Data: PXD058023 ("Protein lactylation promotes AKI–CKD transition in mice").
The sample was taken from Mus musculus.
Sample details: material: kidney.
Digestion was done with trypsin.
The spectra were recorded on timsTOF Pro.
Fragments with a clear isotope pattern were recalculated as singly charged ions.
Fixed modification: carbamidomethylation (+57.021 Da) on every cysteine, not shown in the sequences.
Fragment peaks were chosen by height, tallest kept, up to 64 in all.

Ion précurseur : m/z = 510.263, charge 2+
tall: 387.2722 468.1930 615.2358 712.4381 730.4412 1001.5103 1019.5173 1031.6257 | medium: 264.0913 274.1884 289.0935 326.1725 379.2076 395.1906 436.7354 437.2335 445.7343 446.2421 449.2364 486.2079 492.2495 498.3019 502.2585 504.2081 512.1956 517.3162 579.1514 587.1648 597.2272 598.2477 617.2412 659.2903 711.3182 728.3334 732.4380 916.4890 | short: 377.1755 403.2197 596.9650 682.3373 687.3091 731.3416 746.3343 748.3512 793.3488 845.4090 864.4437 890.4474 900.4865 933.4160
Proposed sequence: ECK[hydroxyisobutyryl]EIVR
Conf.: good
Runners-up: none
Molecular formula: C42H74N12O15S
Intensity explained: 47%
Bonds covered: 6 of 6
Protein: 14 kDa phosphohistidine phosphatase (Phpt1, Q9DAK9)
Location: 38-44
Precursor neutral mass: 1018.511 Da
Marked peaks:
274.1884  y2
387.2722  y3
730.4412  y5
445.7343  y6(2+)
504.2081  b3
746.3343  b5
845.4090  b6
498.3019  y4-H2O
712.4381  y5-H2O
436.7354  y6-H2O(2+)
437.2335  y6-NH3(2+)
486.2079  b3-H2O
615.2358  b4-H2O
728.3334  b5-H2O
1019.5173  p